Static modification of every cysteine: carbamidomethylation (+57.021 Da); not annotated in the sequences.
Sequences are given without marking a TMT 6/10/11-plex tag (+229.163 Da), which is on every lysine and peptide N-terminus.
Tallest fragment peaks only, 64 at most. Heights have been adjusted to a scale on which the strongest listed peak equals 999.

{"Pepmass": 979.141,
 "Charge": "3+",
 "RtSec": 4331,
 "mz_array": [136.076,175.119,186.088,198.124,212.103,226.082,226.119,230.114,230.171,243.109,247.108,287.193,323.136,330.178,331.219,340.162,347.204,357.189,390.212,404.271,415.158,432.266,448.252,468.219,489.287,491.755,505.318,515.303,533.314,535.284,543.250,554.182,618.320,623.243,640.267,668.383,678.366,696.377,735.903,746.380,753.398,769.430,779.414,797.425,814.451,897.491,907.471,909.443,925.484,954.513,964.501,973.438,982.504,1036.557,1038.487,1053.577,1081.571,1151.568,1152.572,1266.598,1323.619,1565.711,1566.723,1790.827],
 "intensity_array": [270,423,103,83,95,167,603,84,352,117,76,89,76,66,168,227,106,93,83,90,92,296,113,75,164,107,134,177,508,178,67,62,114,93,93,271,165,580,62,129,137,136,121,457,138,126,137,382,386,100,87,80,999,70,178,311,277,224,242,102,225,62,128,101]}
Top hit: TTTYTQGVPQNQGDLEYQM(+15.99)STTAR (99%)
Monoisotopic mass: 2934.3868 Da | Bonds covered: 13 of 23 | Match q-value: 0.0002 | Source protein: Junction plakoglobin (Jup, Q02257) | Protein's organism: Mus musculus
Fragment assignments:
136.076,immonium Y
175.119,y1
186.088,internal QG
198.124,internal PQ-CO
212.103,internal TQ-H2O
226.119,internal PQ
230.114,internal TQ
230.171,intact tag
243.109,internal QN
330.178,y3-NH3
331.219,b1
340.162,internal PQN
347.204,y3
404.271,a2
415.158,internal NQGD
432.266,b2
448.252,y4
468.219,internal PQNQ
505.318,a3
515.303,b3-H2O
533.314,b3
535.284,y5
618.320,y6-CH4SO
640.267,internal PQNQGD
668.383,a4
678.366,b4-H2O
696.377,b4
746.380,y7-CH4SO
769.430,a5
779.414,b5-H2O
797.425,b5
897.491,a6
907.471,b6-H2O
909.443,y8-CH4SO
925.484,b6
954.513,a7
964.501,b7-H2O
973.438,y8
982.504,b7
1038.487,y9-CH4SO
1053.577,a8
1081.571,b8
1151.568,y10-CH4SO
1152.572,y10-CH4SO 13C
1266.598,y11-CH4SO
1323.619,y12-CH4SO
1565.711,y14-CH4SO
1790.827,y16-CH4SO

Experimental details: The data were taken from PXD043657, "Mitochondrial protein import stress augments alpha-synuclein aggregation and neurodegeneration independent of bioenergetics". Biological source: Mus musculus. Conditions of this sample: material: spinal cord, Triton X-100 insoluble fraction; extract: 0.5% Triton X-100 insoluble fraction. Digested with trypsin. Tandem mass spectra were obtained on Orbitrap Fusion Lumos.